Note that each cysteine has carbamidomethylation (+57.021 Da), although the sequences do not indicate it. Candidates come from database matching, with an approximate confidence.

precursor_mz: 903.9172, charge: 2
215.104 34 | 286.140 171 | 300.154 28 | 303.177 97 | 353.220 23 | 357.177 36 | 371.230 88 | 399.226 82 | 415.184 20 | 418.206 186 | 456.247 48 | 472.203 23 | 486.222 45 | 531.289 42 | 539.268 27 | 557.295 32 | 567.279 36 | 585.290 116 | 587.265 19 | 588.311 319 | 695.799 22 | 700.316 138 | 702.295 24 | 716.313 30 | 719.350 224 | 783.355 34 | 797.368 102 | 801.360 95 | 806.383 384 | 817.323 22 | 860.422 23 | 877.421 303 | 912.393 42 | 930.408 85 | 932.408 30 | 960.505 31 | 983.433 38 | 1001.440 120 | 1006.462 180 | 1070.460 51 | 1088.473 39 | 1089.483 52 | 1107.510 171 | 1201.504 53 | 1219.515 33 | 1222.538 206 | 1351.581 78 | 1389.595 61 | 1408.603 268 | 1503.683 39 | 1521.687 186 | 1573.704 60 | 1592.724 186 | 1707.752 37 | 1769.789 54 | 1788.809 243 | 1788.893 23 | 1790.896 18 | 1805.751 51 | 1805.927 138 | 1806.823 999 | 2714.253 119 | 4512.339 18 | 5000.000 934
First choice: VDALGEDTDASMGIEQR, very high
Modified residues: none | Chemical formula: C72H119N21O31S | Calculated monoisotopic mass: 1805.8102 Da | Precursor mass error: +5.4 ppm | Bonds covered: 9 of 16 | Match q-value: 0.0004 | Residues whose order the peaks leave open: D9-E15, Q16-R17
Labelled peaks: b2 = 215.10, b3 = 286.14, int(DAL) = 300.15, y2 = 303.18, int(DALG) = 357.18, a4 = 371.23, b4 = 399.23, int(LGED) = 415.18, b5 = 456.25, a6 = 557.30, b6-H2O = 567.28, b6 = 585.29, y13-H2O²⁺ = 695.80, b7 = 700.32, b8-H2O = 783.36, b8 = 801.36, y9 = 1006.46, y10 = 1107.51, y11 = 1222.54, y12 = 1351.58, y13 = 1408.60, y14-H2O = 1503.68, y14 = 1521.69, y15 = 1592.72, y16 = 1707.75, p = 1806.82

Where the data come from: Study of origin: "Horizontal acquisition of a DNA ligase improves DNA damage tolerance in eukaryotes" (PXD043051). Sampled organism(s): Adineta vaga. Sample details: material: whole animal soluble protein extract. The enzyme used for digestion was trypsin. The measurements were made on timsTOF Pro.